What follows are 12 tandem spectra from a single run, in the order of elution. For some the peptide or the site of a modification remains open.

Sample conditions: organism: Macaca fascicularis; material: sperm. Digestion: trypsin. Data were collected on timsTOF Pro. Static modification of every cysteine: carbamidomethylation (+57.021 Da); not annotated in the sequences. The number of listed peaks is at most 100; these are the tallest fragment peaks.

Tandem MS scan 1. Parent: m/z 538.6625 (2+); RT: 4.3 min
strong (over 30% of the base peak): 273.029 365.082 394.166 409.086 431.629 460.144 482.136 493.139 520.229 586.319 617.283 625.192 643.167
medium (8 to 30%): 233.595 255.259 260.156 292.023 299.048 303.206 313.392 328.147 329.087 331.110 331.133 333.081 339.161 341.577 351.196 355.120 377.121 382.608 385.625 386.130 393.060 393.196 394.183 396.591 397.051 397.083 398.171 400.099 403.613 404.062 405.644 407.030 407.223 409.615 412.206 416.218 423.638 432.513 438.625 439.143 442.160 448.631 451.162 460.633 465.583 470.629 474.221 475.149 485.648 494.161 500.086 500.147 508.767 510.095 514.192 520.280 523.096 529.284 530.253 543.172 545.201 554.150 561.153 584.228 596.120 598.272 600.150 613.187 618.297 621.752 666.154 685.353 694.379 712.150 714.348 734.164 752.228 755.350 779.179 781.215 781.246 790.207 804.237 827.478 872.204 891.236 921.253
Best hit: unidentified

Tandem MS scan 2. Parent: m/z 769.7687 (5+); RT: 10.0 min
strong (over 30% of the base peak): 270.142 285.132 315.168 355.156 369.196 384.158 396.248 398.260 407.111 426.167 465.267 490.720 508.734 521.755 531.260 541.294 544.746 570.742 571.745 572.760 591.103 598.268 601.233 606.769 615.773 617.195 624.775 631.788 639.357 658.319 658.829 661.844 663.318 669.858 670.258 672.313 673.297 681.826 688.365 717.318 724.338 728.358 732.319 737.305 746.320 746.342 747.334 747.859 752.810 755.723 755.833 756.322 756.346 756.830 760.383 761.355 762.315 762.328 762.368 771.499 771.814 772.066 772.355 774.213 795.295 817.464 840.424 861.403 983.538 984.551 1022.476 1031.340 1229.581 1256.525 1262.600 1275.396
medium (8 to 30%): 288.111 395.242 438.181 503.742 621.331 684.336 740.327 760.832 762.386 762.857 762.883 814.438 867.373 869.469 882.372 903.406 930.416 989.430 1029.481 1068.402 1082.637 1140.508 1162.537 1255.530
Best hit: not identified

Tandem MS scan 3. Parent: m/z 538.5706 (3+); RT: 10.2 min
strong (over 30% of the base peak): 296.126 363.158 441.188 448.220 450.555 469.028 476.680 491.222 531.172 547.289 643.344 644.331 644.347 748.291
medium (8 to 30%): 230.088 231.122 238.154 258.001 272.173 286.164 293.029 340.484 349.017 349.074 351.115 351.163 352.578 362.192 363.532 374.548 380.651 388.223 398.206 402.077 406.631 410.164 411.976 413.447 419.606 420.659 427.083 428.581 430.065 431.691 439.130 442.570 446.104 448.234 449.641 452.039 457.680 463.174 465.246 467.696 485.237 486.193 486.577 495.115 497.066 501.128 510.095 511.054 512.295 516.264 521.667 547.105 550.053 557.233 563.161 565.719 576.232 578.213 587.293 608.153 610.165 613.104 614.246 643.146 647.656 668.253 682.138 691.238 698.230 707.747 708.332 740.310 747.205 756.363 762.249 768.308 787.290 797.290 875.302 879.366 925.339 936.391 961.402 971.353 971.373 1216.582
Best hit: HDKEEEDSPVSWR (30%)
Assigned peaks: y3 = 448.234 | b8-H2O++ = 476.680 | y4 = 547.289 | y5 = 644.347 | b6 = 768.308

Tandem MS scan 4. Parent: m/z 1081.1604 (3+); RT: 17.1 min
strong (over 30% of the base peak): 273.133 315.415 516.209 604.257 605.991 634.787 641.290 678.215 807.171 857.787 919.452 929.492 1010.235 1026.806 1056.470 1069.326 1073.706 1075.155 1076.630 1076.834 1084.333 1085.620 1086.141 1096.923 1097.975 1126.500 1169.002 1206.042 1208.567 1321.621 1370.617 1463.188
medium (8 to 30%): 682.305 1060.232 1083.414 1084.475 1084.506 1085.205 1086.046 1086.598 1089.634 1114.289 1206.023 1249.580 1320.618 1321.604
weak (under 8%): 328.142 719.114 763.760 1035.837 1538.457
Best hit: unassigned

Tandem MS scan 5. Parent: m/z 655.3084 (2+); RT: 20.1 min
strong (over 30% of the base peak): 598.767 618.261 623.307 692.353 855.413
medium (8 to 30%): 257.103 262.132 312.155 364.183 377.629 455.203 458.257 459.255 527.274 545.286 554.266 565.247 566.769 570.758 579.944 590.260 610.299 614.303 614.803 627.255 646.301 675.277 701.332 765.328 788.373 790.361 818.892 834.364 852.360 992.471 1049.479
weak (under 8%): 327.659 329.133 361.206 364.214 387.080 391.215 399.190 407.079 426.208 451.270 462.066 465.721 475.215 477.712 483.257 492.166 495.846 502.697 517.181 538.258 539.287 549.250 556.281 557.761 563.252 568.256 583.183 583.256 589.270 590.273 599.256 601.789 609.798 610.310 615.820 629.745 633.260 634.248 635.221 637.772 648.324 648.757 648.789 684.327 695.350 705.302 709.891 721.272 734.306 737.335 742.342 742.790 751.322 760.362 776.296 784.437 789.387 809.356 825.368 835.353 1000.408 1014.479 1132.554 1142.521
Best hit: unidentified

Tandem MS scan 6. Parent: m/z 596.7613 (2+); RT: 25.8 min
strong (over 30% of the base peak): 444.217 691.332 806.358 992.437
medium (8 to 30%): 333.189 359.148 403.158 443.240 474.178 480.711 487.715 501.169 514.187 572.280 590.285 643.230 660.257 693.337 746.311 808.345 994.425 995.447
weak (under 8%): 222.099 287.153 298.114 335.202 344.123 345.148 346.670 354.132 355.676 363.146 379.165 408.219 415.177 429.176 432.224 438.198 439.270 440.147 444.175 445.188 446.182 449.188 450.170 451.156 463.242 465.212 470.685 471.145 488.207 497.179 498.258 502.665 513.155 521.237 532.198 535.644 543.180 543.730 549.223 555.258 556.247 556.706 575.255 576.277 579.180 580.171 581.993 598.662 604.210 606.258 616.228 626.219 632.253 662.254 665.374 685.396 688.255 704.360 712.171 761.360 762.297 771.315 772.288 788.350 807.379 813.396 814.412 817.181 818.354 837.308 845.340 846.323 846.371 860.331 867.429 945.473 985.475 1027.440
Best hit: AEWDTEQWK (90%)
Assigned peaks: y2 = 333.189 | WDT internal = 403.158 | y3-NH3 = 444.217 | DTEQ internal = 474.178 | y7-H2O++ = 487.715 | y7-NH3++ = 488.207 | EWDT internal = 532.198 | y4-H2O = 572.280 | y4 = 590.285 | y5 = 691.332 | y6-H2O = 788.350 | y6 = 806.358 | b7 = 860.331 | y7 = 992.437

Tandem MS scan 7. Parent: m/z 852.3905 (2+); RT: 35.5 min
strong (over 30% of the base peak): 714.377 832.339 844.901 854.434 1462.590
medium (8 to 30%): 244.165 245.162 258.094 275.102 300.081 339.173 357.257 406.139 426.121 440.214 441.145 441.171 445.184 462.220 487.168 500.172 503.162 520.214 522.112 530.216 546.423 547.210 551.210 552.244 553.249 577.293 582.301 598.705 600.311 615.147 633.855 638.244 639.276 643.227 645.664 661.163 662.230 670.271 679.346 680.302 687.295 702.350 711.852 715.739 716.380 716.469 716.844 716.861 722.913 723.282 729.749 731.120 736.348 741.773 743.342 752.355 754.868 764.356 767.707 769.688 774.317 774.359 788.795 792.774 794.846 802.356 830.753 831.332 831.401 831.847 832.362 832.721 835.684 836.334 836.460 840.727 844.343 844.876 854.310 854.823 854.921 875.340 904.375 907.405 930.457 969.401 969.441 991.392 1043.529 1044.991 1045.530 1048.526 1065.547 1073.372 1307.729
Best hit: TGDDGSQLESPMEIPK (70%)
Assigned peaks: y2 = 244.165 | y10-H2O++ = 577.293 | b7-H2O = 643.227 | y6 = 714.377 | y14-H2O++ = 764.356 | b8 = 774.317 | y8 = 930.457 | y9 = 1043.529

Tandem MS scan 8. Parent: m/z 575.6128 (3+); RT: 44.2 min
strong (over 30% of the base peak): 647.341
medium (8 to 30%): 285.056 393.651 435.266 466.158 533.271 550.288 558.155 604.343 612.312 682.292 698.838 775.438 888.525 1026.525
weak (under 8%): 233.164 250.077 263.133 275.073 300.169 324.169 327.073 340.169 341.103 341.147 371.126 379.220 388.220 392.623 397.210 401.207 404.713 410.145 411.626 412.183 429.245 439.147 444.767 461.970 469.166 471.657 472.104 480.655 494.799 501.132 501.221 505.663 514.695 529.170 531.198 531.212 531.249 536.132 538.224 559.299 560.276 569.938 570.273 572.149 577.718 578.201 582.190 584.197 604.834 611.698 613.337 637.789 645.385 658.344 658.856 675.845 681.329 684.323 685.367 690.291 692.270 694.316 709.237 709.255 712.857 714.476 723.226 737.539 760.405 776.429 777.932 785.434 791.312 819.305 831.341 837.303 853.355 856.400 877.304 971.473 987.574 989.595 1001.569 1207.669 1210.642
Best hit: none found

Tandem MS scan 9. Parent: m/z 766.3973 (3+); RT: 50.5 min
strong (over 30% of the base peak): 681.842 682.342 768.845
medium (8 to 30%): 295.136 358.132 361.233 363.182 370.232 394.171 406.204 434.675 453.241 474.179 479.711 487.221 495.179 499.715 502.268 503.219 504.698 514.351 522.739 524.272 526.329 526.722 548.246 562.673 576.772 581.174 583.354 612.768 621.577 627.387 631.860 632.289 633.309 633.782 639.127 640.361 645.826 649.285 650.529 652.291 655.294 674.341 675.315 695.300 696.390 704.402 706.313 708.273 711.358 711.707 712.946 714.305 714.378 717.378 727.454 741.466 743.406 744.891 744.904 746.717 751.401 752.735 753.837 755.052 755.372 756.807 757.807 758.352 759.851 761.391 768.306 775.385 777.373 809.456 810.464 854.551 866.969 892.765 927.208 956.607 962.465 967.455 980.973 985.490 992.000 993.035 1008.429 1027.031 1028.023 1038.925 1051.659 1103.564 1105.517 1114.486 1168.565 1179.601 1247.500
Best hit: FPAMTNINENNPTLLNPIKR (80%)
Assigned peaks: y9++ = 526.329 | b5 = 548.246 | y10++ = 583.354 | y5 = 627.387 | y11-NH3++ = 631.860 | y11++ = 640.361 | y12-NH3++ = 696.390 | y19+++ = 717.378 | b7-NH3 = 758.352 | b7 = 775.385 | y14-H2O++ = 809.456 | y15-NH3++ = 866.969 | y18++ = 1027.031 | y9 = 1051.659 | b10-H2O = 1114.486

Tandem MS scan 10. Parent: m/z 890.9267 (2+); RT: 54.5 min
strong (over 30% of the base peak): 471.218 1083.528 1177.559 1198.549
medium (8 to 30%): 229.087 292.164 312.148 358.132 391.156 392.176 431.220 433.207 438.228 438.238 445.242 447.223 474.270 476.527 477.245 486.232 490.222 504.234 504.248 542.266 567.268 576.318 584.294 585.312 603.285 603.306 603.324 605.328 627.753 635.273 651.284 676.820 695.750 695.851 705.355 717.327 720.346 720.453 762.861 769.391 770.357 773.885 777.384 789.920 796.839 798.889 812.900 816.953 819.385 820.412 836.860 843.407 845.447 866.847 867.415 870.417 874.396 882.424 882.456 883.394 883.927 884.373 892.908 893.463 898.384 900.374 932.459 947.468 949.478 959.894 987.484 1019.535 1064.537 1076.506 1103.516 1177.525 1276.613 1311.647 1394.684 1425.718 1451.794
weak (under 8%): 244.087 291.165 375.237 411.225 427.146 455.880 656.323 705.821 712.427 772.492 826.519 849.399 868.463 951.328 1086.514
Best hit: unassigned

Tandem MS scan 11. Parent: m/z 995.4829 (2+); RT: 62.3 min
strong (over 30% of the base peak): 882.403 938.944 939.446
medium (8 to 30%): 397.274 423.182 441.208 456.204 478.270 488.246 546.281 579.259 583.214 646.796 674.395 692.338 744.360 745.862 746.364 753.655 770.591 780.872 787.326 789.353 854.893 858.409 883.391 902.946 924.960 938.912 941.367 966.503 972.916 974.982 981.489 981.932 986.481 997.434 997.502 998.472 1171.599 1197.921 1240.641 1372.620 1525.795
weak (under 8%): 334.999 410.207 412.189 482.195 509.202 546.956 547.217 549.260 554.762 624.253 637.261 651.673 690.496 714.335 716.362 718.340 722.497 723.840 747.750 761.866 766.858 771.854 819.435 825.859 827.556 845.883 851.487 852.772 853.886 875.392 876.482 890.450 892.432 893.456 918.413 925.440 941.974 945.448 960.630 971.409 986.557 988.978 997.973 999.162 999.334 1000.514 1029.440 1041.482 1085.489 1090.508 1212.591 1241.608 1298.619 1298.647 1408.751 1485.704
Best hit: unidentified

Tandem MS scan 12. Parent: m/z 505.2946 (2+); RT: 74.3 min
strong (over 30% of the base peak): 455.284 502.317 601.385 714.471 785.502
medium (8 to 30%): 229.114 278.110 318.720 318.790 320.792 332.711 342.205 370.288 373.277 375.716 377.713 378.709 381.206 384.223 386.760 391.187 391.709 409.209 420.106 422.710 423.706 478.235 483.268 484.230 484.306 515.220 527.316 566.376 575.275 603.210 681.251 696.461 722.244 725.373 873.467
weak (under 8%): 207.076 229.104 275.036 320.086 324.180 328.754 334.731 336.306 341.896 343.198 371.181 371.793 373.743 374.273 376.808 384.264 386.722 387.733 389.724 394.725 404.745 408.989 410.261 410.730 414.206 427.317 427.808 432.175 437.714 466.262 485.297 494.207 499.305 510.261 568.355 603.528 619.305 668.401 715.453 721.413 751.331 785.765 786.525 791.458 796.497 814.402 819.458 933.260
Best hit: unknown